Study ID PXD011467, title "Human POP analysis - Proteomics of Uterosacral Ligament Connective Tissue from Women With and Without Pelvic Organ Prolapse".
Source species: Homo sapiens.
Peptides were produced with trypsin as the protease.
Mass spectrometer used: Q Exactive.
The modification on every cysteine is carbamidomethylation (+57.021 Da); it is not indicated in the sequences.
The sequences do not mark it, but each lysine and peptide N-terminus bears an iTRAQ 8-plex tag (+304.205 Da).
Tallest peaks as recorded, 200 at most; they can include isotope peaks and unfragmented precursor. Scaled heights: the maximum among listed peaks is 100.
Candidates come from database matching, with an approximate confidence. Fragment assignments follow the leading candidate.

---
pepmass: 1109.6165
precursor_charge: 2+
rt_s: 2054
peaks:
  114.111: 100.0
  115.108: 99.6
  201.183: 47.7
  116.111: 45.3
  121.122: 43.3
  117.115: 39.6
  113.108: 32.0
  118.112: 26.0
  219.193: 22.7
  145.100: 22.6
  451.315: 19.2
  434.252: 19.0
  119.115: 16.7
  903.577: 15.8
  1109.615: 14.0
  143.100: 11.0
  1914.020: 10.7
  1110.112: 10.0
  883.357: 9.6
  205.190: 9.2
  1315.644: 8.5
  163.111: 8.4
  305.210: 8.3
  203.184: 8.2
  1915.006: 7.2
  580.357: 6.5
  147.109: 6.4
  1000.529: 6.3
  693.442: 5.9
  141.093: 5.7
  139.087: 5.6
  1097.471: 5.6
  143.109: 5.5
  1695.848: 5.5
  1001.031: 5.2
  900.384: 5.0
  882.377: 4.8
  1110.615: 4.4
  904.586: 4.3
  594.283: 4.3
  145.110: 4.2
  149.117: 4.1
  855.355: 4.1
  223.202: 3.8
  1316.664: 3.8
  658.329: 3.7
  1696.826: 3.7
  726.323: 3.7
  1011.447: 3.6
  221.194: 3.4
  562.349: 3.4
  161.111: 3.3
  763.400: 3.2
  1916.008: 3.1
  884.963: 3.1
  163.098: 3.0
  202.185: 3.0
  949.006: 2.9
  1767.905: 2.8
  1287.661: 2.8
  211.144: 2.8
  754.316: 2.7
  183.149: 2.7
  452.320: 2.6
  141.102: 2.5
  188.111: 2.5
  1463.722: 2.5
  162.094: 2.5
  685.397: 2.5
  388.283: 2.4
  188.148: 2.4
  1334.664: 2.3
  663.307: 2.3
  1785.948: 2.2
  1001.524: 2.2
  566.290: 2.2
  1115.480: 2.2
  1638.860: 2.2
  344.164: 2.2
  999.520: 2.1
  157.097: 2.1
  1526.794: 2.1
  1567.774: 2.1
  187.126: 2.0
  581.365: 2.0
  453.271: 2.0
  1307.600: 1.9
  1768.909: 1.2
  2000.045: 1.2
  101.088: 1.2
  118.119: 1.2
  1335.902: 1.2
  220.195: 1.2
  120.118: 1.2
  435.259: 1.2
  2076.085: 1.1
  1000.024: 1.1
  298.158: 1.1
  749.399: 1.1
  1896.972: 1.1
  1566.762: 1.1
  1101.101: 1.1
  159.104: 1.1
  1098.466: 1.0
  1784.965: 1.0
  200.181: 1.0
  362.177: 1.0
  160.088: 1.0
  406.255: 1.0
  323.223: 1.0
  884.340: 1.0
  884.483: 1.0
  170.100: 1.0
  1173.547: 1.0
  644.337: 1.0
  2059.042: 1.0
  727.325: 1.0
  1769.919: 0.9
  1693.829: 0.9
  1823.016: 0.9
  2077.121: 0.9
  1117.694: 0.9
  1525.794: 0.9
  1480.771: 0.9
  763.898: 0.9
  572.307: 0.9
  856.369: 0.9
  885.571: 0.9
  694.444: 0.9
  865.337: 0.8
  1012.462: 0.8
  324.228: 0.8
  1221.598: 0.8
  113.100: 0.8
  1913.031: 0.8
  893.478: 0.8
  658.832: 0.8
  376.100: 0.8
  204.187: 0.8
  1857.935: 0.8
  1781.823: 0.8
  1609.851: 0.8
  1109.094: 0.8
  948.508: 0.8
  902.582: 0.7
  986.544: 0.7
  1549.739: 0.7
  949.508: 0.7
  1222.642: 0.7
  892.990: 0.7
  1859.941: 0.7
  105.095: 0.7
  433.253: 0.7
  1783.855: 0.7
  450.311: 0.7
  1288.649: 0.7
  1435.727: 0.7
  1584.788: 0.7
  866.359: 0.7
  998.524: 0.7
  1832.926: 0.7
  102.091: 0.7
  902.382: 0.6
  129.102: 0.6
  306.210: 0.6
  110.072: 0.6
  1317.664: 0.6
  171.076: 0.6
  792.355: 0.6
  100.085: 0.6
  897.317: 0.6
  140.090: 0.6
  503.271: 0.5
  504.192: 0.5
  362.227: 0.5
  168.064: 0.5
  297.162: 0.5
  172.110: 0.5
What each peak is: 113.108 = reporter ion; 114.111 = reporter ion; 115.108 = reporter ion; 116.111 = reporter ion; 117.115 = reporter ion; 118.112 = reporter ion; 118.119 = reporter ion; 119.115 = reporter ion; 120.118 = reporter ion; 121.122 = reporter ion; 305.210 = whole tag; 324.228 = int. PLL; 406.255 = a1; 434.252 = b1; 435.259 = b1+i; 451.315 = y1; 452.320 = y1+i; 453.271 = int. PLLE; 562.349 = y2-18; 566.290 = a2; 580.357 = y2; 581.365 = y2+i; 594.283 = b2; 658.329 = b5(2+); 658.832 = b5(2+)+i; 693.442 = y3; 694.444 = y3+i; 726.323 = a3; 727.325 = a3+i; 754.316 = b3; 763.400 = b7(2+); 763.898 = b7(2+)+i; 855.355 = a4; 865.337 = b4-18; 883.357 = b4; 884.483 = y9-17(2+); 885.571 = y5-18; 892.990 = y9(2+); 903.577 = y5; 904.586 = y5+i; 1101.101 = precursor-17(2+); 1109.615 = precursor(2+); 1110.112 = precursor(2+)+i; 1110.615 = precursor(2+)+2i; 1287.661 = a5; 1315.644 = b5; 1335.902 = y6; 1525.794 = b7; 1638.860 = b8; 1767.905 = b9; 1768.909 = b9+i; 1769.919 = b9+2i; 1784.965 = y9
Putative peptide: ECCEKPLLEK (firm)
PTMs: only the fixed ones; Molecular formula: C75[13C]21H164N23[15N]3O28S2; Calculated mass: 2217.2265 Da; Cleavages seen: 8 of 9; From protein: Albumin (ALB, P02768); Protein positions: 301-310; Species: Homo sapiens